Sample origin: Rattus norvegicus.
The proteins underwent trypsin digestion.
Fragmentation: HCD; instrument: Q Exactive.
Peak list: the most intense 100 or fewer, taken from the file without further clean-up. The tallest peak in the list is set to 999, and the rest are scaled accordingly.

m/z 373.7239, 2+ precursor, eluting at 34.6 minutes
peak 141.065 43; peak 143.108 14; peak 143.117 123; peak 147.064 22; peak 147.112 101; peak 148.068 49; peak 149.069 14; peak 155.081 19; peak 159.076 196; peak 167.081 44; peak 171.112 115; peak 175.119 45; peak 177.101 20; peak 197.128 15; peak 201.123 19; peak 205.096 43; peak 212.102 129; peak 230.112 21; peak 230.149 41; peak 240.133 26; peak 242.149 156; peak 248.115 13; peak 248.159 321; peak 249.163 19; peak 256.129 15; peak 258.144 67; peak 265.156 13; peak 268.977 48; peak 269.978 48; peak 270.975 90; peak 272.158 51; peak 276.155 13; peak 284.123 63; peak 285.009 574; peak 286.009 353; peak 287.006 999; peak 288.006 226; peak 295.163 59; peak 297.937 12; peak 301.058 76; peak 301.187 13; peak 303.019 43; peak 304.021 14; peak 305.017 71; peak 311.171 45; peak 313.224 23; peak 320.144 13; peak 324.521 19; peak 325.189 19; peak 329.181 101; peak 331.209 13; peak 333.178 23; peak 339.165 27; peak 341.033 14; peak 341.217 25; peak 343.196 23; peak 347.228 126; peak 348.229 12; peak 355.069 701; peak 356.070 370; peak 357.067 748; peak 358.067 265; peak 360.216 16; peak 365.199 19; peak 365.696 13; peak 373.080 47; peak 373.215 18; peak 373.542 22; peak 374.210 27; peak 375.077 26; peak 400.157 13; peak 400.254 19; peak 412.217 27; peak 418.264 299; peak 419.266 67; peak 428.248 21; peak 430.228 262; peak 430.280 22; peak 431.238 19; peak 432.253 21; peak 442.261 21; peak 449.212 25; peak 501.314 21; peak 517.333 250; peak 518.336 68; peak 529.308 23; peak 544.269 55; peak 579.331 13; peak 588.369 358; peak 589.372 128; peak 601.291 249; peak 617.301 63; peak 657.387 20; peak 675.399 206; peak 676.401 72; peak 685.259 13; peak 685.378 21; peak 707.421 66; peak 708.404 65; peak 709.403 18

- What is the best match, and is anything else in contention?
  ASAVAVTK
Match confidence: 0.99

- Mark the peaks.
  y1: 147.112
y2: 248.159
y3: 347.228
y4: 418.264
y5: 517.333
y6: 588.369
y7: 675.399
b2: 159.076
b3: 230.112
b4: 329.181
y2-H2O: 230.149
y4-H2O: 400.254
y4-NH3(2+): 201.123
y7-H2O: 657.387
b2-H2O: 141.065
b3-H2O: 212.102
b4-H2O: 311.171
a4: 301.187
int SAV-H2O: 240.133
int AVA: 242.149
int SAV: 258.144
int AVT: 272.158
int AVAV: 341.217
y2 13C: 249.163
y3 13C: 348.229
y4 13C: 419.266
y5 13C: 518.336
y6 13C: 589.372
y7 13C: 676.401

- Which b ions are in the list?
  b2, b3 and b4.

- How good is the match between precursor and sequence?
  The expected m/z is 373.7240, making the error -0.2 ppm.

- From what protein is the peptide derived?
  Golgin A3 (Golga3, D3ZLD5), residues 201 to 208; number of other genes with the same peptide: 1.

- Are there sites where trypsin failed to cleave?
  Count: 0.